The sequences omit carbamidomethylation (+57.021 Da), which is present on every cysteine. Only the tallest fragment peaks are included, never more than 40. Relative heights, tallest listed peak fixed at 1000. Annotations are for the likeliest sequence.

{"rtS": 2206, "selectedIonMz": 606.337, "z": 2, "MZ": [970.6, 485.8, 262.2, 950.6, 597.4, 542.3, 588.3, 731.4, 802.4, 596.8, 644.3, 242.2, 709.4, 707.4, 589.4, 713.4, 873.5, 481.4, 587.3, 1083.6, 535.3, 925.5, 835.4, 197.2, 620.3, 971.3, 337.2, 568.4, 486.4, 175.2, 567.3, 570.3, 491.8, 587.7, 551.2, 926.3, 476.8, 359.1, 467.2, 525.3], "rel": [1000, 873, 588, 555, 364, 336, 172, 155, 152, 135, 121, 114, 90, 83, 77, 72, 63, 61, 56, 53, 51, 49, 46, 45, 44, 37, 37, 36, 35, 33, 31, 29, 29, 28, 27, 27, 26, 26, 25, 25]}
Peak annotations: y1 +R 175.2 | y2 +S 262.2 | y5 +PLD 587.3 | y6 +G 644.3 | y7 +S 731.4 | y8 +A 802.4 | y9 +A 873.5 | y10 +P 970.6 | y10++ 485.8 | y11 +L 1083.6 | y11++ 542.3 | b2 +KL 242.2 | b5 +PAA 481.4 | b6 +S 568.4 | b9 +GPL 835.4 | b10 +D 950.6 | y5-NH3 570.3 | y7-H2O 713.4 | y10-H2O++ 476.8 | parent-H2O++ 597.4
Proposed sequence: KLPAASGPLDSR (very high)
Elemental formula: C52H90N16O17
Theoretical neutral mass: 1210.6670 Da
Intensity explained: 82%
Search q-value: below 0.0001
From protein: Uncharacterized protein (AB1Y20_001520, A0AB34KDY1)
Species: Prymnesium parvum
Observed mass: 1210.659 Da

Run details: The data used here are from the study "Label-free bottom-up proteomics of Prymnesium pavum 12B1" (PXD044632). This one is from Prymnesium parvum. Experimental condition: strain: 12B1; material: lyophilized cell pellet; extract: tryptic peptides (urea/SDS lysate). Cleaved with trypsin. Acquired on Orbitrap Fusion with CID. Fragments were measured at unit resolution, so match them within 0.5 m/z.